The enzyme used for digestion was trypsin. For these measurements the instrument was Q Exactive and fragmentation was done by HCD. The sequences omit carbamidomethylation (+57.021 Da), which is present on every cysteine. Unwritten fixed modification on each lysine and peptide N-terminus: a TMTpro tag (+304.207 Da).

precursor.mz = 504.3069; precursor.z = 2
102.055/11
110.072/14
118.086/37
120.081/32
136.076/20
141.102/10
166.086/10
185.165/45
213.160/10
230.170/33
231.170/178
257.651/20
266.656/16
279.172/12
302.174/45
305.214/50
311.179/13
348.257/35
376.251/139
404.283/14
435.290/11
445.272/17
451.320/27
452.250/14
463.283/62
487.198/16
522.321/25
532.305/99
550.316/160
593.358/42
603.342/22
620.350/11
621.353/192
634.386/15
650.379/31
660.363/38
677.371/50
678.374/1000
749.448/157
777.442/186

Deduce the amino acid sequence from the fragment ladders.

Precursor m/z 504.3069 at 2+ works out to 1006.599 Da neutral mass.

The b ladder begins at 1.007 (a proton) and is read from the N-terminus:
b1 376.251: +375.244 = A with the terminal +304.21
b2 463.283: +87.032 = S
b3 550.316: +87.033 = S
b4 621.353: +71.037 = A
b5 678.374: +57.021 = G
b6 777.442: +99.068 = V
The whole peptide (MH+ - H2O) lies 212.15 above the last b ion, matching a gap that fits L/I + V (order open)

So far the sequence reads ASSAGV(212.15 Da), with masses in place of the unread parts.

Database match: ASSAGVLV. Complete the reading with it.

212.15: LV, 212.152 by calculation
The whole peptide comes to 1006.598 Da, against 1006.599 measured.

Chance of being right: 0.99
Peak assignments:
* 118.086 = y1
* 213.160 = y2-H2O
* 231.170 = y2
* 305.214 = tag ion
* 348.257 = a1
* 376.251 = b1
* 435.290 = a2
* 445.272 = b2-H2O
* 463.283 = b2
* 522.321 = a3
* 532.305 = b3-H2O
* 550.316 = b3
* 593.358 = a4
* 603.342 = b4-H2O
* 621.353 = b4
* 650.379 = a5
* 660.363 = b5-H2O
* 678.374 = b5
* 749.448 = a6
* 777.442 = b6